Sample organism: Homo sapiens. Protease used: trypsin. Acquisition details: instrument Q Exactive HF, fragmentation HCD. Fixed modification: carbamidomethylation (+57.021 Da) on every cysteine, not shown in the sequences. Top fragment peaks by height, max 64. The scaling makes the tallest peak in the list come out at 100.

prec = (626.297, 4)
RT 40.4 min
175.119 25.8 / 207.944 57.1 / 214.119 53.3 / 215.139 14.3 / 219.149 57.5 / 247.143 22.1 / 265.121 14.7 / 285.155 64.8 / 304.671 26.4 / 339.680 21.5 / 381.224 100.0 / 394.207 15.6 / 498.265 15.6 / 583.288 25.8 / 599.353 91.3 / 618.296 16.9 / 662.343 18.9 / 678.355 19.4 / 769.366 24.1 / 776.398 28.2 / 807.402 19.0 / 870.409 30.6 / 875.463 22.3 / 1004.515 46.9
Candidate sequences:
  VNAVNPTVVM[+15.9949]TSM[+15.9949]GQATWSDPHK: probable
PTMs: oxidation on M10 and oxidation on M13 | Molecular formula: C106H168N30O36S2 | Calculated monoisotopic mass: 2501.1679 Da | Cleavages seen: 7 of 22 | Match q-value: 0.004 | From protein: L-xylulose reductase (DCXR, Q7Z4W1) | Location: 174-196 | Precursor neutral mass: 2501.159 Da | Order not fixed by the main ion series: V1-N2, V4-N5, P6-A16, S19-D20, P21-K23
Peak labels:
- 214.119: b(2)
- 285.155: b(3)
- 381.224: y(3)
- 498.265: b(5)
- 583.288: y(5)
- 678.355: b(7)-H2O
- 769.366: y(6)
- 870.409: y(7)